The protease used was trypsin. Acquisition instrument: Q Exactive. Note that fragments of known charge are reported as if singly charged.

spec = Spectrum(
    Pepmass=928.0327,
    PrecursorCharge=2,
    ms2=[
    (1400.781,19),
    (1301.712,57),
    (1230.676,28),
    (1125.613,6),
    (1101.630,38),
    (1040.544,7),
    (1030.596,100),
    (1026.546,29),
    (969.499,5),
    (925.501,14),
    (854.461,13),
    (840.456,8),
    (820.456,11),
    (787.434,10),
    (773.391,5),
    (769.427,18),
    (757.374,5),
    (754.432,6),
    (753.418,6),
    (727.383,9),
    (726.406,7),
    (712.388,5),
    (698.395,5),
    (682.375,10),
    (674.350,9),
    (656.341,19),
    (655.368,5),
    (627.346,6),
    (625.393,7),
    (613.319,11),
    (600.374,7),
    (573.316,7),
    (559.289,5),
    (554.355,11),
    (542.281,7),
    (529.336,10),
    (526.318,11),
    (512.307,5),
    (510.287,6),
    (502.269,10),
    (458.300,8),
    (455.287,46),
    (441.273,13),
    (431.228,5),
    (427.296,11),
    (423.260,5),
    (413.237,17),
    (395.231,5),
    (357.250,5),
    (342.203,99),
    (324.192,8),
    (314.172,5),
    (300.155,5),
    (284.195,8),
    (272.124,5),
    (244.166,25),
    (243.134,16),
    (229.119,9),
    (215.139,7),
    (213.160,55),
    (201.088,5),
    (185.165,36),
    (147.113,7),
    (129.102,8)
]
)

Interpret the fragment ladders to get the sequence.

The neutral mass is 1854.051 Da for the 2+ precursor at m/z 928.0327.

y fragments, read from the C-terminus, starting with one water and one proton (19.018):
y1 147.113: +128.095 = K
y2 244.166: +97.053 = P
y3 357.250: +113.084 = L/I
y4 458.300: +101.050 = T
y5 529.336: +71.036 = A
y6 600.374: +71.038 = A
y8 820.456: +220.082 = a gap consistent with G + Y
y10 1030.596: +210.140 = a gap consistent with L/I + P
y11 1101.630: +71.034 = A
y12 1230.676: +129.046 = E
y13 1301.712: +71.036 = A
y14 1400.781: +99.069 = V
Gap between the last y ion and the whole peptide (MH+): 454.28 = an unresolved gap

In the b series, reading runs from the N-terminus and begins at a proton (1.007):
b2 213.160: +212.153 = a gap consistent with L/I + V
b3 342.203: +129.043 = E
b4 455.287: +113.084 = L/I
b5 554.355: +99.068 = V
b6 625.393: +71.038 = A
b7 754.432: +129.039 = E

That gives <gap 212.153>ELVAEA<gap 210.140><gap 220.082>AATLPK; these steps do not settle the rest. L stands for leucine or isoleucine, which have the same mass.

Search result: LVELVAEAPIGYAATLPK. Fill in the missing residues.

The gap of 212.153 is LV, calculated 212.152.
The gap of 210.140 is PI, calculated 210.137.
The gap of 220.082 is GY, calculated 220.085.
Its calculated mass is 1854.050 Da, and the precursor gives 1854.051.

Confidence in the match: 0.99
Peak annotations:
1030.596	y10
342.203	b3
1301.712	y13
213.160	b2
455.287	b4
1101.630	y11
185.165	a2
1230.676	y12
244.166	y2
1400.781	y14
413.237	int. ELVA
243.134	int. EL
441.273	y4-NH3
820.456	y8
554.355	b5
529.336	y5
502.269	int. PIGYA
229.119	int. VE
284.195	int. LVA
129.102	y1-H2O
458.300	y4
324.192	b3-H2O
600.374	y6
147.113	y1
215.139	int. TL
625.393	b6
754.432	b7
512.307	y5-NH3
201.088	int. AE
431.228	int. PIGY
300.155	int. VAE
357.250	y3
272.124	int. AEA